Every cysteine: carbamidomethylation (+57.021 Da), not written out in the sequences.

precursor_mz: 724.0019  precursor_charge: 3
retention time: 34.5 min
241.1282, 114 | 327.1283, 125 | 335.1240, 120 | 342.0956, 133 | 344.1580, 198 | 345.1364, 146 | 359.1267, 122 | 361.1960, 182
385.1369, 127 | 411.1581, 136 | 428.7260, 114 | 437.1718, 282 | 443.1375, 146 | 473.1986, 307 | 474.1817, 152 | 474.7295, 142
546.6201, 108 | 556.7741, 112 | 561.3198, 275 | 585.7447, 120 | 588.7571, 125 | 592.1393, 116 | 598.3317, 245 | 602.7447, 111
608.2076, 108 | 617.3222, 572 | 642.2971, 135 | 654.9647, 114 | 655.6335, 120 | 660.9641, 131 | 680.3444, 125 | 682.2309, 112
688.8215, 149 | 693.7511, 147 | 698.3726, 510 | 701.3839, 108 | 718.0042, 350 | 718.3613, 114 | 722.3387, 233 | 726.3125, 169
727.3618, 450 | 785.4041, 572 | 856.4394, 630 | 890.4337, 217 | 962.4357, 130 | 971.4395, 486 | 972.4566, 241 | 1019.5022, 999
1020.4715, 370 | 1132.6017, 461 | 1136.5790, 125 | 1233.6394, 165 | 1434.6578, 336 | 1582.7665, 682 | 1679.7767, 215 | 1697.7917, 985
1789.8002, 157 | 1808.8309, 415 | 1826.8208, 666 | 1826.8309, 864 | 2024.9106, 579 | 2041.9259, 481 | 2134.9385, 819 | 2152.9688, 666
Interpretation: GATNEDEGYTLYASHTVWR (secure, 99%)
Modifications: none
Elemental formula: C95H136N26O33
Monoisotopic mass: 2168.9763 Da
Precursor mass error: +3.5 ppm
Explained intensity: 56%
Cleavages seen: 13 of 18
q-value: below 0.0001
Stretches of unproven order: G1-A2, T3-N4, G8-Y9, T16-V17, W18-R19
Marked peaks: {"1019.5022": "y8", "1697.7917": "y14", "1826.8309": "y15", "1582.7665": "y13", "856.4394": "y7", "2024.9106": "y17-NH3", "617.3222": "y10(2+)", "785.4041": "y6", "698.3726": "y5", "2041.9259": "y17", "1132.6017": "y9", "727.3618": "y12(2+)", "1808.8309": "y15-H2O", "718.0042": "precursor-H2O(3+)", "473.1986": "b5", "561.3198": "y4", "1679.7767": "y14-H2O", "344.1580": "b4", "361.1960": "y2", "1233.6394": "y10", "962.4357": "y16-NH3(2+)", "327.1283": "b4-NH3", "428.7260": "y7(2+)", "718.3613": "y12-H2O(2+)"}

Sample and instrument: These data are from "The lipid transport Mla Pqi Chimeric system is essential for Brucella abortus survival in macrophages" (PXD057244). The analysed material came from Brucella abortus. Experimental condition: material: cell lysate; extract: Strep-tag affinity pull-down of MpcA (MagStrep XT beads). The digestion used trypsin. Data were collected on timsTOF Pro.